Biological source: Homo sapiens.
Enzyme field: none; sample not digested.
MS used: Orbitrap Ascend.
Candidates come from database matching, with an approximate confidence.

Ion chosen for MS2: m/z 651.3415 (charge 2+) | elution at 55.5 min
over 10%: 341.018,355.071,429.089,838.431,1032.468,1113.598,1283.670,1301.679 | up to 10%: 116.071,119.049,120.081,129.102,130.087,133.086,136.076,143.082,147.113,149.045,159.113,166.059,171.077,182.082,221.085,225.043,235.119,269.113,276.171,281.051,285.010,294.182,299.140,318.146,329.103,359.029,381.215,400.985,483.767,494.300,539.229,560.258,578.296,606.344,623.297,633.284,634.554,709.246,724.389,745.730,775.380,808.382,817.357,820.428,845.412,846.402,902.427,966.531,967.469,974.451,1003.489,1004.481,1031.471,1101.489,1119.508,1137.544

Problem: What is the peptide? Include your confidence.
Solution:
  STFKNTEISFK [99%]

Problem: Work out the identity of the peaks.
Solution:
  120.081 imm. F
  129.102 y1-H2O+
  130.087 y1-NH3+
  147.113 y1+
  171.077 b2-H2O+
  276.171 y2-H2O+
  294.182 y2+
  318.146 b3-H2O+
  381.215 y3+
  483.767 y8++
  494.300 y4+
  578.296 b5+
  724.389 y6+
  808.382 b7+
  820.428 y7-H2O+
  838.431 y7+
  966.531 y8+
  1113.598 y9+
  1301.679 parent+

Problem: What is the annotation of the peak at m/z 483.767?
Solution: m/z 483.767 is identified as y8++, representing the last 8 residues (KNTEISFK), charge 2+.

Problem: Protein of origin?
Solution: Fatty acid-binding protein, heart (FABP3, P05413), residues 56 to 66 (shared; other genes: 1).

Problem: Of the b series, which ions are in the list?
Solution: b5 and b7.

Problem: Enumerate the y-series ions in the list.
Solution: y1, y2, y3, y4, y6, y7, y8 and y9.